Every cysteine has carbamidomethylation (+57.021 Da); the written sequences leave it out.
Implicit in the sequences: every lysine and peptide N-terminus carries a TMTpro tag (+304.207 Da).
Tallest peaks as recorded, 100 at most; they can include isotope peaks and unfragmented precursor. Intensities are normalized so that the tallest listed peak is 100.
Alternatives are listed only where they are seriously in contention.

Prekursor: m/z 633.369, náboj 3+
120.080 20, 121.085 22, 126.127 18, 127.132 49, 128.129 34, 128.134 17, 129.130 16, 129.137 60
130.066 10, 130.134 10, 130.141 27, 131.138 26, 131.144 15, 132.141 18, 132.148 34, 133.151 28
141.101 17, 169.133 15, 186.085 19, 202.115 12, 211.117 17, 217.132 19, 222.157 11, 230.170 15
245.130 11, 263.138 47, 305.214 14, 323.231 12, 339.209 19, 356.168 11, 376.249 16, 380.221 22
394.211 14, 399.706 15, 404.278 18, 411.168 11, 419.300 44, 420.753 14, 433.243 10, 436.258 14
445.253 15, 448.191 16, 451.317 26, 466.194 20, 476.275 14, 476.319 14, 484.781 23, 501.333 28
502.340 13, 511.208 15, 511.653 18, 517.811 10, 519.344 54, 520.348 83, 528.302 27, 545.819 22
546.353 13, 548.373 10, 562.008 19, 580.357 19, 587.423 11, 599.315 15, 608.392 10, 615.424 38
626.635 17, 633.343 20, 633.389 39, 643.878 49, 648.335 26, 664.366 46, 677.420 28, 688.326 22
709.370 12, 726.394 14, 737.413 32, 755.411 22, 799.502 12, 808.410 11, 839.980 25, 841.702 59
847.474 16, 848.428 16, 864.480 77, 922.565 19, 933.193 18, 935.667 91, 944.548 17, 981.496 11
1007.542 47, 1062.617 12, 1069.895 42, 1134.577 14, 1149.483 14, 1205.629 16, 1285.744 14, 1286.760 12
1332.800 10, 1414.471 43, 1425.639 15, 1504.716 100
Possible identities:
1. LMDISPFLPEK (0.90)
Elemental formula: C76[13C]14H146N14[15N]4O23S
Intensity explained: 26%
Cleavages seen: 5 of 10
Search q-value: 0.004
Protein: Microtubule cross-linking factor 1 (MTCL1, Q9Y4B5)
Position in protein: 1395-1405
Protein's organism: Homo sapiens
Neutral mass: 1897.085 Da
Residues the ladder does not order: L1-D3, I4-S5, P6-L8
Ion assignments: 864.480 = b5 | 129.137 = reporter | 127.132 = reporter | 664.366 = b3 | 132.148 = reporter | 128.129 = reporter | 133.151 = reporter | 677.420 = y3 | 130.141 = reporter | 131.138 = reporter | 451.317 = y1 | 120.080 = immonium F | 339.209 = y3++ | 580.357 = y2 | 126.127 = reporter | 132.141 = reporter | 128.134 = reporter | 129.130 = reporter | 131.144 = reporter | 305.214 = tag ion | 517.811 = y6++ | 130.134 = reporter

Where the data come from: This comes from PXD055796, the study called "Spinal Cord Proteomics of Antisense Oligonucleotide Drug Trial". Sample from Homo sapiens. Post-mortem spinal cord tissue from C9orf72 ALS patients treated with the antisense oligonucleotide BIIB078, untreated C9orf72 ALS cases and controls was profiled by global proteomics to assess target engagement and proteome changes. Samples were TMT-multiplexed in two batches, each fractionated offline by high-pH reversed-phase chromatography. Conditions of this sample: run type: fraction series; material: spinal cord tissue; extract: high-pH reversed-phase peptide fraction; fraction: 23. Proteins were digested with trypsin. Mass spectrometer Orbitrap Astral, fragmentation HCD.